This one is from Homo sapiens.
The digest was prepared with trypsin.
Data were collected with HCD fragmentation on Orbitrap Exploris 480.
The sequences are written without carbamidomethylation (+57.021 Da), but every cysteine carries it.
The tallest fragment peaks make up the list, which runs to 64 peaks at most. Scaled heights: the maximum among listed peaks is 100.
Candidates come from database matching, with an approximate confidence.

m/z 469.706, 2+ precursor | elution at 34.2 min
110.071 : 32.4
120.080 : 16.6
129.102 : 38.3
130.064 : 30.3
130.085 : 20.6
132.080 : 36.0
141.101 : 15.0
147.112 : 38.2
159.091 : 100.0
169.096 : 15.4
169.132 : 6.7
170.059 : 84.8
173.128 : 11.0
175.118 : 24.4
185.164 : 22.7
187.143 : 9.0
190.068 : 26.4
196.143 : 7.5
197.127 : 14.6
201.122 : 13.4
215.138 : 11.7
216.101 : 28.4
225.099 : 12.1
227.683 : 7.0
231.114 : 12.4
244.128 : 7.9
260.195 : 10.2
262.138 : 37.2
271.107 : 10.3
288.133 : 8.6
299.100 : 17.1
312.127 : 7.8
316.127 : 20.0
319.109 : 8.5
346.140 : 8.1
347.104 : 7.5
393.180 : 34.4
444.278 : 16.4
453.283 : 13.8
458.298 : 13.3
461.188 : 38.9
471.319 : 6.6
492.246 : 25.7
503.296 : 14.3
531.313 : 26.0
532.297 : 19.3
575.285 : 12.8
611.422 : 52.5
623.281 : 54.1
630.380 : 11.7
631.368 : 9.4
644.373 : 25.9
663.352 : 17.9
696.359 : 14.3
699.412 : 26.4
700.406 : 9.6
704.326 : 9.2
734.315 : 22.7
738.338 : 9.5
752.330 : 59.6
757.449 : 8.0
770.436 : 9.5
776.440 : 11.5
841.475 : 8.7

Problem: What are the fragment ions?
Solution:
- y1, 147.112
- y2, 262.138
- y3, 393.180
- y4, 492.246
- y5, 623.281
- y6, 752.330
- b2, 316.127
- y1-H2O, 129.102
- y1-NH3, 130.085
- y2-H2O, 244.128
- y6-H2O, 734.315
- a2, 288.133
- prec-NH3^2, 461.188
- internal-VMD, 346.140
- immonium W, 159.091

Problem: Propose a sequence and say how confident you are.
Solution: {"WEMVMDK": "99%"}
Likely also present: LNHVAAGLVSPSLK [z=3] - y2 260.195, y4 444.278, y5 531.313, y6 630.380, b7 663.352, b8 776.440